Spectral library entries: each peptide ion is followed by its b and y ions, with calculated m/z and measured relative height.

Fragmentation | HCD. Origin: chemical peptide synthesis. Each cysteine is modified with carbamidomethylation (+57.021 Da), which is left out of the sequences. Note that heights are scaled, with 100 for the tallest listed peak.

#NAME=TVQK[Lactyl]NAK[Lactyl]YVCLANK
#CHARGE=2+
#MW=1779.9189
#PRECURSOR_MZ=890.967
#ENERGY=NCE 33
#peak_mz INTENSITY Annotation
714.378 37 b6
529.298 24 b4
445.277 31 y4
332.193 77 y3
329.182 100 b3
261.156 63 y2
201.123 65 b2
147.113 76 y1

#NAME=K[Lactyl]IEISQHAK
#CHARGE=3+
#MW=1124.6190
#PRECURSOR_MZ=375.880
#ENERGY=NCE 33
#peak_mz INTENSITY Annotation
812.426 24 y7
683.383 42 y6
570.299 100 y5
483.267 12 y4
443.250 57 b3
355.209 76 y3
314.207 59 b2
285.653 19 y5 2+
218.150 41 y2
178.108 6 y3 2+
147.113 58 y1

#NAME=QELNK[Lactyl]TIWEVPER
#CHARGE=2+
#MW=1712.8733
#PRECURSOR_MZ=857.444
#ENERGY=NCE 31
#peak_mz INTENSITY Annotation
1585.822 1 y12
1456.779 13 y11
1343.695 21 y10
1229.652 10 y9
1214.605 10 b9
1029.536 45 y8
928.489 41 y7
899.483 4 b7
815.405 68 y6
793.415 1 y12 2+
786.399 2 b6
685.352 6 b5
672.351 1 y10 2+
629.325 30 y5
615.330 3 y9 2+
543.285 3 b8 2+
515.272 8 y8 2+
500.283 38 y4
485.235 7 b4
401.214 100 y3
371.193 15 b3
304.162 3 y2
258.108 39 b2
175.119 35 y1

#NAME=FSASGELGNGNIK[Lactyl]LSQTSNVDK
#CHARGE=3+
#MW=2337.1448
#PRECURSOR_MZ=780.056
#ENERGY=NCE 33
#peak_mz INTENSITY Annotation
1191.622 36 y10
1147.538 28 b12
1034.454 19 b11
991.505 88 y9
973.495 12 y18 2+
878.421 100 y8
791.389 11 y7
692.325 9 b7
663.331 42 y6
579.241 8 b6
562.283 22 y5
475.251 12 y4
450.198 5 b5
361.208 9 y3
262.140 28 y2
235.108 11 b2
147.113 30 y1

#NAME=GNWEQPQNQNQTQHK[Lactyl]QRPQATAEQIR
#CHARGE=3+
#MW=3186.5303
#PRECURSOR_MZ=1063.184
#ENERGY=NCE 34
#peak_mz INTENSITY Annotation
1415.701 7 y23 2+
1351.179 12 y22 2+
1287.150 100 y21 2+
1238.624 7 y20 2+
1236.082 1 b20 2+
1174.594 18 y19 2+
1117.573 11 y18 2+
1053.544 20 y17 2+
1013.537 13 y9
996.522 9 y16 2+
932.493 11 y15 2+
916.485 1 y8
881.969 9 y14 2+
840.363 1 b7
817.940 13 y13 2+
788.426 2 y7
749.410 12 y12 2+
717.389 2 y6
649.352 4 y11 2+
616.341 1 y5
615.252 3 b5
585.323 4 y10 2+
545.304 1 y4
487.194 13 b4
416.262 6 y3
358.151 16 b3
288.203 1 y2
175.119 8 y1
172.072 3 b2